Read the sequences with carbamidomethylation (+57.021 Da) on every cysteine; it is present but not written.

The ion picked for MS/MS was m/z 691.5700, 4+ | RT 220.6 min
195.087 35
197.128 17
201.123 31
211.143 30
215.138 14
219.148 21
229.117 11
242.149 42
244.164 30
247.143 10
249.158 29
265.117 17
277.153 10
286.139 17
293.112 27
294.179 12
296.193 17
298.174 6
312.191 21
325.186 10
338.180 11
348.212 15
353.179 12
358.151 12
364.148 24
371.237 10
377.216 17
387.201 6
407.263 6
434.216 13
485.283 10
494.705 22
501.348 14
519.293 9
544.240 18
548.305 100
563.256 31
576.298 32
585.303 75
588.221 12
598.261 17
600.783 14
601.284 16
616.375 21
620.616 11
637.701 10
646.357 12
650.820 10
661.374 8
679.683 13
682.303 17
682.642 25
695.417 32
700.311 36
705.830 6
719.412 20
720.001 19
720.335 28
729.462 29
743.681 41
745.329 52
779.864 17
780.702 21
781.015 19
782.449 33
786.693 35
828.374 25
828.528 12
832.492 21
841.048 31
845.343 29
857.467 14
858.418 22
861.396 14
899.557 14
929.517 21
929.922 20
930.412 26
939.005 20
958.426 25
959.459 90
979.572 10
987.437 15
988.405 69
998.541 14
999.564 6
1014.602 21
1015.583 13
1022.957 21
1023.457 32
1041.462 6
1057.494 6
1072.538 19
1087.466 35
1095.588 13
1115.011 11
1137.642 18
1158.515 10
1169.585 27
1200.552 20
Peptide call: AGLYEAIADHYMQVLVCQHECVR as its M+1 isotope
How sure: 0.90
Modified residues: only the fixed ones
Theoretical neutral mass: 2761.2775 Da
Ion assignments: 434.22 y3, 563.26 y4, 700.31 y5, 828.37 y6, 988.41 y7, 494.71 y7(2+), 1087.47 y8, 544.24 y8(2+), 1200.55 y9, 600.78 y9(2+), 779.86 y12(2+), 861.40 y13(2+), 929.92 y14(2+), 987.44 y15(2+), 1022.96 y16(2+), 682.30 y16(3+), 720.00 y17(3+), 1115.01 y18(2+), 743.68 y18(3+), 786.69 y19(3+), 841.05 y20(3+), 242.15 b3, 705.83 y11-NH3(2+), 387.20 b4-H2O, 364.15 internal-YEA, 601.28 y9(2+)+i, 682.64 y16(3+)+i, 720.34 y17(3+)+i, 1023.46 y16(2+)+i

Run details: Sample organism: Homo sapiens. Sample details: material: glioblastoma cell line cells. MS2 fragmentation method: HCD.